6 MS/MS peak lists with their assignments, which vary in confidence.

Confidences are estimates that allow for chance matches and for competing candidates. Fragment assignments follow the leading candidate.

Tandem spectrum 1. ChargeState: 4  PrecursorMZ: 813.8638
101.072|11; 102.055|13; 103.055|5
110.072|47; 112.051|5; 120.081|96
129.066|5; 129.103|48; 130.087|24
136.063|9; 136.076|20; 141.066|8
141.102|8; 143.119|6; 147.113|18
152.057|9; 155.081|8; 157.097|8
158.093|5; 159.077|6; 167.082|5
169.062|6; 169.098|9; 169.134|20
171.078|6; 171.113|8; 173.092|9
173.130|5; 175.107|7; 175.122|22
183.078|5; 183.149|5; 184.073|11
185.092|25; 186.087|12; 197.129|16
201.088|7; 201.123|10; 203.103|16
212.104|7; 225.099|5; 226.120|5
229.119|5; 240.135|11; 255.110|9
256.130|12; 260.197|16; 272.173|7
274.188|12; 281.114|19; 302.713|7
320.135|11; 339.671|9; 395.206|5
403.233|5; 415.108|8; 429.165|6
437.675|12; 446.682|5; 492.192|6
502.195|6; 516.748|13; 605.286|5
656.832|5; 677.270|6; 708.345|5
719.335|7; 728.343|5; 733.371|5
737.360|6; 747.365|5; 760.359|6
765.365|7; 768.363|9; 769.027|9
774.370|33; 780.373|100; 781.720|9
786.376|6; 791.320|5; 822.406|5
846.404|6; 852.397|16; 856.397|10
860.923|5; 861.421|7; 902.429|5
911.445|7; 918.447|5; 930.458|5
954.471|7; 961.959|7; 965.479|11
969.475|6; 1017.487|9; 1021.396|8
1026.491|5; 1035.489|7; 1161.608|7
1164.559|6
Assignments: 175.122: y_1 +R, 274.188: y_2 +V, 403.233: y_3 +E, 605.286: y_5 +SD, 719.335: y_6 +N, 856.397: y_7 +H, 969.475: y_8 +L, 860.923: y_15++, 918.447: y_16++ +D, 961.959: y_17++ +S, 1035.489: y_18++ +F, 203.103: b_2 +TT, 158.093: y_1-NH3, 852.397: y_15-NH3++, 1026.491: y_18-H2O++, 185.092: b_2-H2O, 256.130: b_3-H2O, 175.107: a_2, 101.072: imm(Q), 102.055: imm(E), 110.072: imm(H), 120.081: imm(F), 861.421: y_15++ isotope
Interpretation: TTANPS(+79.97)SDDIVFSDSKGQHDVLHNSDEVR via the M+2 peak
Posterior probability: 0.45
Could also be: TTANPSS(+79.97)DDIVFSDSKGQHDVLHNSDEVR via the M+2 peak (0.35)

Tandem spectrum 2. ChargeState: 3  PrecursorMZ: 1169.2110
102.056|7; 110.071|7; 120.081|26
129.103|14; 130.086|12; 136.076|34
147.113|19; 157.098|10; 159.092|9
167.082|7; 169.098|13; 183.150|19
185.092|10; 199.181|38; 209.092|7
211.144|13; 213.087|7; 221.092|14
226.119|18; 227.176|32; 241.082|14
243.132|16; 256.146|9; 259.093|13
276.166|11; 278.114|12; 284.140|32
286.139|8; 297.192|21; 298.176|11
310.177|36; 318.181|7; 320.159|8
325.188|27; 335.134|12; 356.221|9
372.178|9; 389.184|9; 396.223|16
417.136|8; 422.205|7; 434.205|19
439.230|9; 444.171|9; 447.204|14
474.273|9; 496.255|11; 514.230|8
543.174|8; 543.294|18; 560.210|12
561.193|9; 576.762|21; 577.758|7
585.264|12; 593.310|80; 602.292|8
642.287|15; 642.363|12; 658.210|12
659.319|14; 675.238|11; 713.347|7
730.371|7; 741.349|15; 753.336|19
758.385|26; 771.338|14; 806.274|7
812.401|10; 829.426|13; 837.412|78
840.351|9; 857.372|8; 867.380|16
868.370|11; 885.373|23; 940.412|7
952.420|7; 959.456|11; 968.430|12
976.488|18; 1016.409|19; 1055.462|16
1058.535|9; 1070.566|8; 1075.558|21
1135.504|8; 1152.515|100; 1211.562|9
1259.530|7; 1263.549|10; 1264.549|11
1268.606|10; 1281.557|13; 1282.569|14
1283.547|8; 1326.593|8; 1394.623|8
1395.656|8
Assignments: 276.166: y_2 +TR, 837.412: y_7, 952.420: y_8 +D, 1211.562: y_10 +KM, 1326.593: y_11 +D, 227.176: b_2 +IL, 356.221: b_3 +E, 1268.606: b_22-NH3++, 199.181: a_2, 102.056: imm(E), 110.071: imm(H), 120.081: imm(F), 136.076: imm(Y)
Interpretation: ILEEEGPDSPLLEDLYDHIDKMDPSTFETR via the M+1 peak
Posterior probability: 0.60

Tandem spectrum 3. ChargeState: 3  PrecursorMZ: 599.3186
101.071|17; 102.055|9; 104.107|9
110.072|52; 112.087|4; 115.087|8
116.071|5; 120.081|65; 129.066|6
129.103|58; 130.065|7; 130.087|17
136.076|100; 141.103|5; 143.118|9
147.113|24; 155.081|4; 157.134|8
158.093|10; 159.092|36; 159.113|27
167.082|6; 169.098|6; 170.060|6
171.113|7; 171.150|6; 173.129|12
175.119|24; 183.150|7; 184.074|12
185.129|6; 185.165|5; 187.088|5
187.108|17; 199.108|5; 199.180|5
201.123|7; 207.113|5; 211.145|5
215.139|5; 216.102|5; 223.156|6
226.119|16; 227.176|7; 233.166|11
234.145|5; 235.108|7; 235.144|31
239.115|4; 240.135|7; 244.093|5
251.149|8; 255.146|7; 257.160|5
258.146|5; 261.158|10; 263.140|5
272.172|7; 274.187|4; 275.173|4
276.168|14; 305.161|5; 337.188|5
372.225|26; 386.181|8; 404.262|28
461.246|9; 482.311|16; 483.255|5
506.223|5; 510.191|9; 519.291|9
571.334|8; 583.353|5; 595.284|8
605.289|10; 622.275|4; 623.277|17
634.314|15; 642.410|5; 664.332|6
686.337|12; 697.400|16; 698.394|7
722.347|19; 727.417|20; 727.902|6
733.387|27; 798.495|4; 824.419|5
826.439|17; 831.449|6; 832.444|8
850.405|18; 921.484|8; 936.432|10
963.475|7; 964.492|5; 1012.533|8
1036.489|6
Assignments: 147.113: y_1 +K, 404.262: y_3 +TR, 519.291: y_4 +D, 634.314: y_5 +D, 733.387: y_6 +V, 832.444: y_7 +V, 244.093: b_2 +DQ, 510.191: b_4 +EH, 623.277: b_5 +L, 722.347: b_6 +V, 850.405: b_7 +Q, 129.103: y_1-H2O, 130.087: y_1-NH3, 831.449: y_14-H2O++, 216.102: a_2, 595.284: a_5, 101.071: imm(Q), 102.055: imm(E), 110.072: imm(H), 112.087: imm(R-NH3)
Interpretation: DQEHLVQLVVDDTRK via the M+1 peak
Posterior probability: 0.99
Calculated mass: 1793.9272 Da
Matched intensity: 29%

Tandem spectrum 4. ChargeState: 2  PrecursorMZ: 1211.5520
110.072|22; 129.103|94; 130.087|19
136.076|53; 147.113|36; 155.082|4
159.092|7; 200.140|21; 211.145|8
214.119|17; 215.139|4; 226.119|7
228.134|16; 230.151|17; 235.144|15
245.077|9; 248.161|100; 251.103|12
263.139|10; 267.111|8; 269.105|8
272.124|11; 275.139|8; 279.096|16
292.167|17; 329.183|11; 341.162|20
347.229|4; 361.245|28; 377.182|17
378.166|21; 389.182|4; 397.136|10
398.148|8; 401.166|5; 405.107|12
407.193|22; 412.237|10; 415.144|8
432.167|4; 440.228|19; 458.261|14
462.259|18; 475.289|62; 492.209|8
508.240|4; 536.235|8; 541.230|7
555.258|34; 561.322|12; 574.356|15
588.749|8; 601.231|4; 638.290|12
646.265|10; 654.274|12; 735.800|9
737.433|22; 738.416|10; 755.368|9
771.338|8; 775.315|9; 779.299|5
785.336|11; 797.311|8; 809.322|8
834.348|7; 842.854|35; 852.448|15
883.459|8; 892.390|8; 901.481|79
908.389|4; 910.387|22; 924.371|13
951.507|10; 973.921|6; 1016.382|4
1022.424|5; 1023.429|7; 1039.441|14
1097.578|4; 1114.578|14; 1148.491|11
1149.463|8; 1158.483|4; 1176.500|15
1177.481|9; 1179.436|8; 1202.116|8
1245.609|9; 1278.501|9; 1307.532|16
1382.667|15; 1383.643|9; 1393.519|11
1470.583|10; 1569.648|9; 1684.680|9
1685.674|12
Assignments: 147.113: y_1 +K, 248.161: y_2 +T, 361.245: y_3 +I, 475.289: y_4 +N, 574.356: y_5 +V, 737.433: y_6 +Y, 852.448: y_7 +D, 951.507: y_8 +V, 1114.578: y_9 +Y, 1245.609: y_10 +M, 1382.667: y_11 +H, 292.167: b_2 +YK, 407.193: b_3 +D, 536.235: b_4 +E, 797.311: b_6 +C(+57.02)T, 910.387: b_7 +I, 1039.441: b_8 +E, 1176.500: b_9 +H, 588.749: b_9++, 1307.532: b_10 +M, 654.274: b_10++, 1470.583: b_11 +Y, 735.800: b_11++, 1569.648: b_12 +V, 785.336: b_12++, 1684.680: b_13 +D, 842.854: b_13++, 924.371: b_14++ +Y, 973.921: b_15++ +V, 129.103: y_1-H2O, 130.087: y_1-NH3, 230.151: y_2-H2O, 458.261: y_4-NH3, 275.139: b_2-NH3, 389.182: b_3-H2O, 779.299: b_6-H2O, 892.390: b_7-H2O, 1022.424: b_8-NH3, 1158.483: b_9-H2O, 834.348: b_13-NH3++, 508.240: a_4, 200.140: int(NI-CO), 214.119: int(VN), 215.139: int(TI), 228.134: int(NI), 235.144: int(YV-CO), 245.077: int(DE), 251.103: int(DY-CO), 263.139: int(YV), 267.111: int(EH), 269.105: int(HM), 279.096: int(DY), 329.183: int(NIT), 377.182: int(YVN), 378.166: int(YVD), 398.148: int(EHM), 405.107: int(DEC(+57.02)), 432.167: int(HMY), 492.209: int(DYVN), 541.230: int(YVDY), 110.072: imm(H), 136.076: imm(Y), 1023.429: b_8-NH3 isotope, 1685.674: b_13 isotope
Interpretation: YKDEC(+57.02)TIEHMYVDYVNITK via the M+1 peak
Posterior probability: 0.99
Calculated mass: 2420.1028 Da
Matched intensity: 72%

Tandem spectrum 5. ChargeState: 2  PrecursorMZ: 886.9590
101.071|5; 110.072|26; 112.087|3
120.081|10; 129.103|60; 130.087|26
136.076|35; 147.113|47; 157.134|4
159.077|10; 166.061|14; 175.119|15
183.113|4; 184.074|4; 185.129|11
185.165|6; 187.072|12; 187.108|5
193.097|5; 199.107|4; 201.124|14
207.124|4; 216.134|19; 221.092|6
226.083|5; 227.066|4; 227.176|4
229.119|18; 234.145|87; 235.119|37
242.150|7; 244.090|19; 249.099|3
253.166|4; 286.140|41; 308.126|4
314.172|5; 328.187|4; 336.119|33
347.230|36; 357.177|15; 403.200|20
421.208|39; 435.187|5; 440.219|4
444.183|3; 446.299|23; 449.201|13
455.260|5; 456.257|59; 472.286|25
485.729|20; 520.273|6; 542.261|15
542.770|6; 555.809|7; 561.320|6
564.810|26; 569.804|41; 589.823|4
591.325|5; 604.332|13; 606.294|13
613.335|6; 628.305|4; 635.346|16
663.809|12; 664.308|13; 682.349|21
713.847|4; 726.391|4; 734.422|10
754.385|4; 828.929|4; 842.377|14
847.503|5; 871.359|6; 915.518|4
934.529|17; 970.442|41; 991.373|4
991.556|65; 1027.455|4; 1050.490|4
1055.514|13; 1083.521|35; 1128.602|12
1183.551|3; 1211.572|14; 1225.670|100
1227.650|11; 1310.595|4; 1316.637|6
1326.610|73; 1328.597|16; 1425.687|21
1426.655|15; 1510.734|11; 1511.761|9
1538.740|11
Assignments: 147.113: y_1 +K, 234.145: y_2 +S, 347.230: y_3 +L, 446.299: y_4 +V, 561.320: y_5 +D, 1316.637: y_11, 828.929: y_14++ +ALR, 187.072: b_2 +DA, 456.257: b_4 +LR, 682.349: b_6 +PE, 842.377: b_7 +C(+57.02), 970.442: b_8 +Q, 485.729: b_8++, 1083.521: b_9 +L, 542.261: b_9++, 1211.572: b_10 +Q, 606.294: b_10++, 1326.610: b_11 +D, 663.809: b_11++, 1425.687: b_12 +V, 1538.740: b_13 +L, 129.103: y_1-H2O, 130.087: y_1-NH3, 216.134: y_2-H2O, 159.077: a_2, 328.187: int(DVL), 357.177: int(LQD), 101.071: imm(Q), 112.087: imm(R-NH3), 664.308: b_11++ isotope
Interpretation: DALRPEC(+57.02)QLQDVLSK via the M+1 peak
Posterior probability: 0.99
Calculated mass: 1770.8934 Da
Matched intensity: 44%

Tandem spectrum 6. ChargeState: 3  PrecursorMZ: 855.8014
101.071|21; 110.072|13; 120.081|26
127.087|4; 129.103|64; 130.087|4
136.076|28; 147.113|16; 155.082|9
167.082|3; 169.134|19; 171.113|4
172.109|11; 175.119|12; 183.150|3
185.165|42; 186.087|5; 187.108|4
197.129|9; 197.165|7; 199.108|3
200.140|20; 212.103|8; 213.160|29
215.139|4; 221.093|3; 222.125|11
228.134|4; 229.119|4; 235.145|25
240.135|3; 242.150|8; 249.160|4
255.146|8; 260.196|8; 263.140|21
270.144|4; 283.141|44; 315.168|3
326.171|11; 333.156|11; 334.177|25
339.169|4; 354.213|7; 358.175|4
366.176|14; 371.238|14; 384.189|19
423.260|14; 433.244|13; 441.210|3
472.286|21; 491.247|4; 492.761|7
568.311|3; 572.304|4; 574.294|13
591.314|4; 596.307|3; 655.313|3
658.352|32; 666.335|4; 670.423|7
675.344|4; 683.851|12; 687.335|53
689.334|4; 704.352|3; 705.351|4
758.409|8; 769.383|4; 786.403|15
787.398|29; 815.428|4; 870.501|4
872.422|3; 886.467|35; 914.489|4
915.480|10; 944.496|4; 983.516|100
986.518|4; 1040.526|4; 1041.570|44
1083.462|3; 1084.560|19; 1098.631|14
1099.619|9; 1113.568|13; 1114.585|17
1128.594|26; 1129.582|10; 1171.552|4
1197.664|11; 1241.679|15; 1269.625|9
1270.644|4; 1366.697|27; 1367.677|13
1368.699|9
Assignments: 175.119: y_1 +R, 371.238: y_3 +PV, 472.286: y_4 +T, 658.352: y_6 +GE, 787.398: y_7 +E, 886.467: y_8 +V, 983.516: y_9 +P, 1084.560: y_10 +T, 1269.625: y_12 +GQ, 1366.697: y_13 +P, 683.851: y_13++, 213.160: b_2 +LV, 870.501: b_8, 1098.631: b_10 +LD, 1197.664: b_11 +V, 354.213: y_3-NH3, 228.134: y_4-NH3++, 769.383: y_7-H2O, 675.344: y_13-NH3++, 944.496: b_18-H2O++, 185.165: a_2, 283.141: int(PGQ), 326.171: int(PVE), 358.175: int(PPY), 384.189: int(PGQT), 572.304: int(PPYTL), 687.335: int(PPYTLD), 101.071: imm(Q), 136.076: imm(Y)
Interpretation: LVAKPPYTLDVPGQTPVEGETPVR via the M+2 peak
Posterior probability: 0.99
Calculated mass: 2562.3694 Da
Matched intensity: 47%

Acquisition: organism=Neurospora crassa. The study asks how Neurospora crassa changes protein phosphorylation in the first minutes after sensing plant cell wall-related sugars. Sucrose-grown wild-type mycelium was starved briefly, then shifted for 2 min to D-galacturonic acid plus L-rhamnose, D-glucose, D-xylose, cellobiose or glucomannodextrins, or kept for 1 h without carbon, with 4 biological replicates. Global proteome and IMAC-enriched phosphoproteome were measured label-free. Proteolysis was carried out with trypsin. Analysis was carried out on Q Exactive.